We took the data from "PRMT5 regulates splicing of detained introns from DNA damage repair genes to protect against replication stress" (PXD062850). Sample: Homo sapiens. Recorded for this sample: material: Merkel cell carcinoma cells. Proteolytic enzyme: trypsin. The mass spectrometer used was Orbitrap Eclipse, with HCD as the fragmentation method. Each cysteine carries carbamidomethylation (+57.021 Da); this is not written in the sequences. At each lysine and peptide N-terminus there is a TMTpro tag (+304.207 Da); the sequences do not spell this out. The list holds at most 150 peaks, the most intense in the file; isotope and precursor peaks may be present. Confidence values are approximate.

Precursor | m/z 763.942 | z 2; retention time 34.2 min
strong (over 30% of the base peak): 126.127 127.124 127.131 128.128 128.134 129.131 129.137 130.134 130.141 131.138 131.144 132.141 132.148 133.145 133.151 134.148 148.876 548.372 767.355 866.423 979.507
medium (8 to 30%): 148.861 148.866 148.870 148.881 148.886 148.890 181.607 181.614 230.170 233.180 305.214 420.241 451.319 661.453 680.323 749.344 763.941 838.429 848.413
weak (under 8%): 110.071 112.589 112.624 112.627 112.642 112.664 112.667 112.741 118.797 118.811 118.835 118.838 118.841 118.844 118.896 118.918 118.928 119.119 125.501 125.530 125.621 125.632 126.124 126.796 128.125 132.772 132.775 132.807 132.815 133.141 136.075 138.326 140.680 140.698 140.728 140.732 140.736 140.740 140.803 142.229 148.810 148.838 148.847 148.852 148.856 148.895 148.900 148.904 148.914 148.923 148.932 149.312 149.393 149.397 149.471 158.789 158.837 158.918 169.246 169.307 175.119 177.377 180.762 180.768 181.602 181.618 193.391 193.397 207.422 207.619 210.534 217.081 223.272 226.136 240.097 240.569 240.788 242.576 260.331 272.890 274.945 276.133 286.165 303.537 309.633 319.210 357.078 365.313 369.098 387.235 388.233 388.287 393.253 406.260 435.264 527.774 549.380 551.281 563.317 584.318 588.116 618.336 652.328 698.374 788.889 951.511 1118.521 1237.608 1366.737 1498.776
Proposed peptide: DMESVIPK (near certain)
Share of listed intensity explained: 67%
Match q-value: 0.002
Protein: Oxysterol-binding protein-related protein 1 (OSBPL1A, Q9BXW6)
Species: Homo sapiens
Measured neutral mass: 1525.869 Da
Residues the ladder does not order: none
Fragment ions: [(126.124, "reporter"), (126.127, "reporter"), (127.124, "reporter"), (127.131, "reporter"), (128.125, "reporter"), (128.128, "reporter"), (128.134, "reporter"), (129.131, "reporter"), (129.137, "reporter"), (130.134, "reporter"), (130.141, "reporter"), (131.138, "reporter"), (131.144, "reporter"), (132.141, "reporter"), (132.148, "reporter"), (133.141, "reporter"), (133.145, "reporter"), (133.151, "reporter"), (134.148, "reporter"), (217.081, "internal ES"), (305.214, "cleaved tag"), (420.241, "b1"), (451.319, "y1"), (548.372, "y2"), (549.380, "y2 13C"), (551.281, "b2"), (652.328, "a3"), (661.453, "y3"), (680.323, "b3"), (749.344, "b4-H2O"), (763.941, "precursor(2+)"), (767.355, "b4"), (838.429, "a5"), (848.413, "b5-H2O"), (866.423, "b5"), (951.511, "a6"), (979.507, "b6")]